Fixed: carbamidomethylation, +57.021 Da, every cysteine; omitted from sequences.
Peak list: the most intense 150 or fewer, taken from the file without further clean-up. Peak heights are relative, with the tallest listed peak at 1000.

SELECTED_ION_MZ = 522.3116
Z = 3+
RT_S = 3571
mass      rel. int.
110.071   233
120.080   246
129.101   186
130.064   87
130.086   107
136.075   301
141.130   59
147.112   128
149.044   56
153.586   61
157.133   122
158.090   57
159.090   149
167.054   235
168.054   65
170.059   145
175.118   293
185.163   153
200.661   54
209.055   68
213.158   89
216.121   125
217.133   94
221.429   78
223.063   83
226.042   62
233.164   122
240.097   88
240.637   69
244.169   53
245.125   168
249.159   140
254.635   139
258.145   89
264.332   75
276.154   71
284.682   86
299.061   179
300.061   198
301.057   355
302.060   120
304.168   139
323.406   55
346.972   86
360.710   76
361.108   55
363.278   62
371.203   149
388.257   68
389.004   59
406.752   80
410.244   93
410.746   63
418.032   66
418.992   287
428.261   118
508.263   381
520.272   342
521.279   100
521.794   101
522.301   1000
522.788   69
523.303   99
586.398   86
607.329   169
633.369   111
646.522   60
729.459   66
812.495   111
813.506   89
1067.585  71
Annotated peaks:
y1 +K	147.112
y2 +E	276.154
y4 +PF	520.272
b3 +RVD	371.203
b4 +H	508.263
b4^2+	254.635
b5 +V	607.329
b5^2+	304.168
b6^2+ +I	360.710
b7^2+ +V	410.244
y1-H2O	129.101
y1-NH3	130.086
y2-H2O	258.145
b2-NH3^2+	120.080
H immonium	110.071
b7^2+ iso1	410.746
y4 iso1	521.279
First choice: RVDHVIVILPFEK
Reliability: 0.99
Competing matches: nothing close
Calculated monoisotopic mass: 1563.9137 Da | Intensity explained: 28% | Cleavages seen: 8 of 12 | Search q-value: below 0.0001 | Source protein: Lipid-A-disaccharide synthase (lpxB, A0A0K2GG48) | Location: 133-145 | Measured neutral mass: 1563.913 Da

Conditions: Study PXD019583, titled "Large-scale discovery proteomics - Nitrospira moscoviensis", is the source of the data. Taxon: Nitrospira moscoviensis. Recorded for this sample: run type: fraction series; strain: M-1; genome: NZ_CP011801.1; material: cells; medium: NOB mineral salts medium with nitrite; setting: membrane bioreactor, steady state; extract: soluble protein fraction, high pH reversed-phase fractionated; fraction: high pH fraction 8. The digestion used trypsin. The experiment used Q Exactive as its mass spectrometer.